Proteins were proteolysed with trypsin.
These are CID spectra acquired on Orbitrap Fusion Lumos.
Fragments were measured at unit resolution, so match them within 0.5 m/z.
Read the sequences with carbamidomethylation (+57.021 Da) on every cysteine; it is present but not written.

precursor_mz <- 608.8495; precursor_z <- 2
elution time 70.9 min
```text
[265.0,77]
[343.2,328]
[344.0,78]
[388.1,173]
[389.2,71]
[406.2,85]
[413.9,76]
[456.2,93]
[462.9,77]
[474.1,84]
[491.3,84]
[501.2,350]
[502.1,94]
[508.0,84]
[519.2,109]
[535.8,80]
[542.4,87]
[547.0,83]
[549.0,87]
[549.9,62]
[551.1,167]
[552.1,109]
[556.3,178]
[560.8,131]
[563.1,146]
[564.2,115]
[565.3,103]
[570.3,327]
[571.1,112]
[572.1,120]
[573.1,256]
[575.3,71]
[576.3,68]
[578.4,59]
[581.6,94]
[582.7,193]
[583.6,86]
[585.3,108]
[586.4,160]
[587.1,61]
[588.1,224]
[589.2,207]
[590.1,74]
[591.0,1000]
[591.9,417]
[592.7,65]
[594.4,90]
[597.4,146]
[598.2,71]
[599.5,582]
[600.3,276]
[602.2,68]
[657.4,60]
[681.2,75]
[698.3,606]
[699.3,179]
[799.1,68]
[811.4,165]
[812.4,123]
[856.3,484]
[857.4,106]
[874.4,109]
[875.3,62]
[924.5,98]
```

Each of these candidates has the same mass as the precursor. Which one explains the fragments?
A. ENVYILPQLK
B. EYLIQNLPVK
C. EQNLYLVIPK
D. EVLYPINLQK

Option B.

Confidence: near certain
Explained peaks: 698.3 (y6); 599.5 (parent-H2O(2+)); 856.3 (b7-H2O); 501.2 (b4-H2O); 343.2 (y3); 570.3 (y5); 699.3 (y6 iso1); 388.1 (b3-H2O); 811.4 (y7); 571.1 (y5 iso1); 874.4 (b7); 519.2 (b4); 924.5 (y8); 502.1 (b4-H2O iso1); 456.2 (y4); 406.2 (b3); 491.3 (a4); 265.0 (a2); 462.9 (y8(2+)); 681.2 (y6-NH3); 875.3 (b7 iso1)